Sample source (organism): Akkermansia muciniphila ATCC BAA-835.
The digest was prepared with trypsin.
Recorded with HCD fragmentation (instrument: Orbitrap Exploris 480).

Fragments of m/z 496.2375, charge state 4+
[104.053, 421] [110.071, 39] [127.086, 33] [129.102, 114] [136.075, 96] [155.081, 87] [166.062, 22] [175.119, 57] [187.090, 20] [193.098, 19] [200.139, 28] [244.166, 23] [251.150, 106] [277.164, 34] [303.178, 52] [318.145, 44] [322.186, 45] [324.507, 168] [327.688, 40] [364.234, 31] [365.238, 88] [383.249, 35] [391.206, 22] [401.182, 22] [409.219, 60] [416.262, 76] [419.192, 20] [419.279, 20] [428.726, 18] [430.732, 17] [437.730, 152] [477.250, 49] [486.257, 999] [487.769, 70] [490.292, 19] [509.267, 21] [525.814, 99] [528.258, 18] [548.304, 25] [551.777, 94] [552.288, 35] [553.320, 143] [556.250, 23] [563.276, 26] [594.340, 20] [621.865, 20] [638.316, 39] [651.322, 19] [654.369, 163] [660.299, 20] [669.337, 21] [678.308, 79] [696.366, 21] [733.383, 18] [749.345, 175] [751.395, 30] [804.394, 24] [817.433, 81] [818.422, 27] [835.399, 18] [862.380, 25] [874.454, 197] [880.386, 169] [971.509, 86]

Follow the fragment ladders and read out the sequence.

The precursor is at m/z 496.2375, its charge is 4+, and its neutral mass is 1980.921 Da.

y ladder from the C-terminus, baseline water + proton = 19.018:
y1 175.119: +156.101 = R
y2 303.178: +128.059 = Q
y3 416.262: +113.084 = L/I
y4 553.320: +137.058 = H
y5 654.369: +101.049 = T
y6 817.433: +163.064 = Y
y7 874.454: +57.021 = G
y8 971.509: +97.055 = P
Last y -> MH+ (whole peptide): 1010.42 = unidentified residues

b series from the N-terminal end, starting value H+ (1.007):
b2 200.139: +199.132 = a gap (could be A + K, in either order)
b ion 563.276: +363.137 = unidentified residues
b ion 678.308: +115.032 = D
b ion 749.345: +71.037 = A
b ion 880.386: +131.041 = M

Given the precursor mass, the b ion at 880.386 and the y ion at 971.509 break bonds that are 131.04 apart: M

These singly charged ions give only part of the sequence: {199.132}{363.137}DAMMPGYTHLQR. Each L may be isoleucine.

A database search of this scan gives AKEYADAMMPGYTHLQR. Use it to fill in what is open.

Gap 199.132 -> AK (199.132)
Gap 363.137 -> EYA (363.143)
The peptide's calculated mass is 1980.919 Da.

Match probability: 99%
Labelled peaks:
* 104.05 = imm(M)
* 110.07 = imm(H)
* 127.09 = internal-PG-CO
* 136.08 = imm(Y)
* 155.08 = internal-PG
* 175.12 = y(1)
* 200.14 = b(2)
* 251.15 = internal-HL
* 277.16 = y(4)^2
* 303.18 = y(2)
* 318.15 = internal-PGY
* 324.51 = y(8)^3
* 327.69 = y(5)^2
* 409.22 = y(6)^2
* 416.26 = y(3)
* 419.19 = internal-PGYT
* 428.73 = y(7)-H2O^2
* 437.73 = y(7)^2
* 477.25 = y(8)-H2O^2
* 486.26 = y(8)^2
* 551.78 = y(9)^2
* 553.32 = y(4)
* 556.25 = internal-PGYTH
* 563.28 = b(5)
* 654.37 = y(5)
* 660.30 = b(6)-H2O
* 669.34 = internal-PGYTHL
* 678.31 = b(6)
* 749.35 = b(7)
* 817.43 = y(6)
* 862.38 = b(8)-H2O
* 874.45 = y(7)
* 880.39 = b(8)
* 971.51 = y(8)